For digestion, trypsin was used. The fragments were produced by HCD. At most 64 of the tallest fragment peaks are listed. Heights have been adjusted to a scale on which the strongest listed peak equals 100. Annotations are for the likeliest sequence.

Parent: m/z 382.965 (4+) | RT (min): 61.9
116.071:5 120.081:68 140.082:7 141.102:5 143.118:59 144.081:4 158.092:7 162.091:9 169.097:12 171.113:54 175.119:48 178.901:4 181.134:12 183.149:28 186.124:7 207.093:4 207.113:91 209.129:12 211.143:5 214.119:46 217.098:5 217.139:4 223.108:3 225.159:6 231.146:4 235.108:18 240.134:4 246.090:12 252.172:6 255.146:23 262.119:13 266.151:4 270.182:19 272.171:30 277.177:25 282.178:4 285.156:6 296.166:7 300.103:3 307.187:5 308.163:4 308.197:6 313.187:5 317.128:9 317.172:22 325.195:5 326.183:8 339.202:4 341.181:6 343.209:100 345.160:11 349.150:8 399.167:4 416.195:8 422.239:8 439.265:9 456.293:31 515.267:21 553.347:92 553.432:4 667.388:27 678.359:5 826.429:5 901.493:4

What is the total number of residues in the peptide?
Residue count: 14.

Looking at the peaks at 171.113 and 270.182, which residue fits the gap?
Subtraction gives 99.069, which matches the residue mass of valine (V) (99.068).

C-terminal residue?
R (arginine).

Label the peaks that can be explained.
175.119 = y1 +R, 272.171 = y2 +P, 343.209 = y3 +A, 456.293 = y4 +I, 553.347 = y5 +P, 277.177 = y5^2+, 667.388 = y6 +N, 901.493 = y8 +SF, 171.113 = b2 +AV, 270.182 = b3 +V, 515.267 = b5 +NM, 158.092 = y1-NH3, 255.146 = y2-NH3, 326.183 = y3-NH3, 439.265 = y4-NH3, 252.172 = b3-H2O, 143.118 = a2, 141.102 = AP-CO internal, 169.097 = AP internal, 183.149 = PI-CO internal, 186.124 = VN-CO internal, 207.113 = SF-CO internal, 211.143 = PI internal, 214.119 = VN internal, 217.098 = SF-H2O internal, 235.108 = SF internal, 246.090 = NM internal, 262.119 = FN internal, 313.187 = VVN internal, 345.160 = VNM internal, 349.150 = SFN internal, 120.081 = Imm-F

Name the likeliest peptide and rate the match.
AVVNMISFNPIAPR (prob. 99%)

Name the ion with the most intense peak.
Identity of m/z 343.209: y3 - the last 3 residues (APR), charge 1+.

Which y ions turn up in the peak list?
y1, y2, y3, y4, y5, y6 and y8.

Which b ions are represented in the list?
b2, b3 and b5.

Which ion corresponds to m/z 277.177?
You are looking at y5^2+ at m/z 277.177, which corresponds to the last 5 residues (PIAPR), charge 2+.